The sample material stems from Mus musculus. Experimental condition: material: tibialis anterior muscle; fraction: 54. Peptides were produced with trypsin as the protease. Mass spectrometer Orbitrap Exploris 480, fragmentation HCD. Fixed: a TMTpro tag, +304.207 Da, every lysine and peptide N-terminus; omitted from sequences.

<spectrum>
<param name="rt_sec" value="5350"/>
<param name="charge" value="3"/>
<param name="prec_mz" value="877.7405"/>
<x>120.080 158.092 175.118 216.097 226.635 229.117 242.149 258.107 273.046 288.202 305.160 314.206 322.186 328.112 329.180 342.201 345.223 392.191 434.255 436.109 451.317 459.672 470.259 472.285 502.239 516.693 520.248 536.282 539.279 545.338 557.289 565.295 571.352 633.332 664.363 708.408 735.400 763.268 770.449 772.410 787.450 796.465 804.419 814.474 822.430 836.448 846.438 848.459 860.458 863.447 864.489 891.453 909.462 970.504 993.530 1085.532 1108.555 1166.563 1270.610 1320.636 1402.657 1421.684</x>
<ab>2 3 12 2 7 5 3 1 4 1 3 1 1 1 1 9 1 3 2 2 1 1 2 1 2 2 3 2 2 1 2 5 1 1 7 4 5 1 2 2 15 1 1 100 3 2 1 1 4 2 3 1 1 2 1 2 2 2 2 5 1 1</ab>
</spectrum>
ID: EMVASSQEMGQDFDHVTM(ox)LR, probability 0.98
Modifications: oxidation on M18; Chemical formula: C103[13C]7H176N28[15N]2O38S3; Calculated mass: 2630.2099 Da; Precursor error: -3.9 ppm; Explained intensity: 23%; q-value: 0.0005; Protein match: Spectrin beta chain, erythrocytic (Sptb, P15508); Stretches of unproven order: Q7-E8, M9-D14, H15-V16, T17-M18
Marked peaks: y1 = 175.118 | b3 = 664.363 | b4 = 735.400 | b2 = 565.295 | y6-CH4SO = 708.408 | y1-NH3 = 158.092 | b5 = 822.430 | y11-CH4SO = 1270.610 | b1 = 434.255 | y8-CH4SO = 970.504 | y9-CH4SO = 1085.532 | y4 = 536.282 | y6 = 772.410 | Imm-F = 120.080 | b8 = 1166.563 | y4-CH4SO = 472.285 | b6-H2O = 891.453 | y5-CH4SO = 571.352 | y2 = 288.202 | b5-H2O = 804.419 | b6 = 909.462